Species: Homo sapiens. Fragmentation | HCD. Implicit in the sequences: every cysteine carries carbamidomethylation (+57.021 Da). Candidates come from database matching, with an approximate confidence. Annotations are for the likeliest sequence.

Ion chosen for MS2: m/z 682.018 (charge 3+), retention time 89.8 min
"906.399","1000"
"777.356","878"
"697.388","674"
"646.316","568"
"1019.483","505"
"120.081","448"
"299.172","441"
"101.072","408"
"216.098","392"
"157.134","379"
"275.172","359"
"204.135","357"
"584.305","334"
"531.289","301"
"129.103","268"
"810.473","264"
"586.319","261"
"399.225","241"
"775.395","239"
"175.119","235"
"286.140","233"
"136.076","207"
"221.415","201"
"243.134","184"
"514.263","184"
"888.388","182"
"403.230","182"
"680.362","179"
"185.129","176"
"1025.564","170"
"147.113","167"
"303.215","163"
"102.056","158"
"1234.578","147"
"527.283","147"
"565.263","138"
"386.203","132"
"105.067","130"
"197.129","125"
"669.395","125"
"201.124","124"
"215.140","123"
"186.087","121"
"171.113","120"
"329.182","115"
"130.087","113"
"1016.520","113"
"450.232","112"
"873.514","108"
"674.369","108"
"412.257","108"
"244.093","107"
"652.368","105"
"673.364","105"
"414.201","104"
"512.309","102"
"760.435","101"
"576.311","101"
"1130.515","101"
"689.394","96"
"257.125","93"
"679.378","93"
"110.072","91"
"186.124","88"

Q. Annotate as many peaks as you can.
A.
906.399  y8
777.356  y7
697.388  b7
646.316  y6
1019.483  y9
299.172  b3
101.072  immonium Q
216.098  int. SQ
275.172  y3
204.135  y2
584.305  b6
531.289  y5
129.103  y1-H2O
810.473  b8
399.225  int. IDGL
286.140  int. IDG
243.134  int. LE
514.263  y5-NH3
888.388  y8-H2O
403.230  y4
680.362  b7-NH3
1025.564  b10
147.113  y1
102.056  immonium E
1234.578  y11
527.283  b5
386.203  y4-NH3
669.395  a7
201.124  int. IS
215.140  int. LE-CO
186.087  int. GQ
171.113  b2
329.182  int. ISQ
130.087  y1-NH3
412.257  b4
244.093  int. DQ
414.201  int. GQID
1130.515  y10-NH3
257.125  int. QQ
679.378  b7-H2O
186.124  y2-H2O

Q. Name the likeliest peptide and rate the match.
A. IGQIDGLISQLEMDQQAGK
Match probability: 99%
Other possibilities: none in contention

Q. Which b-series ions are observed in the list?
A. b2, b3, b4, b5, b6, b7, b8 and b10.